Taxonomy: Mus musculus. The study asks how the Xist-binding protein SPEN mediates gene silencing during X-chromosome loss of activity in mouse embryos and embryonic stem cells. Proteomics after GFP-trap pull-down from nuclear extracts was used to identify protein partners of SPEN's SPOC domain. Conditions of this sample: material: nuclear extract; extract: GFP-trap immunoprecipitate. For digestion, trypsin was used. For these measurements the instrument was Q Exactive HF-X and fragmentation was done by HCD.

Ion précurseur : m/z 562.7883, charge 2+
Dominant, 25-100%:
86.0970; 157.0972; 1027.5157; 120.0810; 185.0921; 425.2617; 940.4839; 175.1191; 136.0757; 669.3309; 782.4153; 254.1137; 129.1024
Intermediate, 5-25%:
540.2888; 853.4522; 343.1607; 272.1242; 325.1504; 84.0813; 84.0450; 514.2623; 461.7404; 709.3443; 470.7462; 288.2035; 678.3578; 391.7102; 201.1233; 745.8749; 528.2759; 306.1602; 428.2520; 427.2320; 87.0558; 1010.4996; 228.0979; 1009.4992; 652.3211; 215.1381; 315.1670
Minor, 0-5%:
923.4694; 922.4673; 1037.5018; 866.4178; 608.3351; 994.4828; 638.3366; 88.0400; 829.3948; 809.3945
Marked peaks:
E-H2O immonium: 84.0450
L/I immonium: 86.0970
D immonium: 88.0400
a(2): 157.0972
y(1): 175.1191
b(2): 185.0921
b(3)-H2O: 254.1137
b(3): 272.1242
y(2): 288.2035
a(4): 315.1670
b(4)-H2O: 325.1504
b(4): 343.1607
y(6)(2+): 391.7102
y(3): 425.2617
y(7)(2+): 427.2320
y(8)-H2O(2+): 461.7404
y(8)(2+): 470.7462
y(9)(2+): 514.2623
y(4): 540.2888
y(5): 669.3309
y(6): 782.4153
y(7): 853.4522
y(8)-H2O: 922.4673
y(8)-H2O M+1: 923.4694
y(8): 940.4839
y(9)-H2O: 1009.4992
y(9)-H2O M+1: 1010.4996
y(9): 1027.5157
First choice: PSSALEDHLR [near certain]
Theoretical neutral mass: 1123.5622 Da
Precursor error: -0.1 ppm
Explained intensity: 75%
Source protein: PWWP domain-containing DNA repair factor 3A (Pwwp3a, Q6DID5)
Organism: Mus musculus
Precursor neutral mass: 1123.562 Da
Cleavage: one end was not made by the enzyme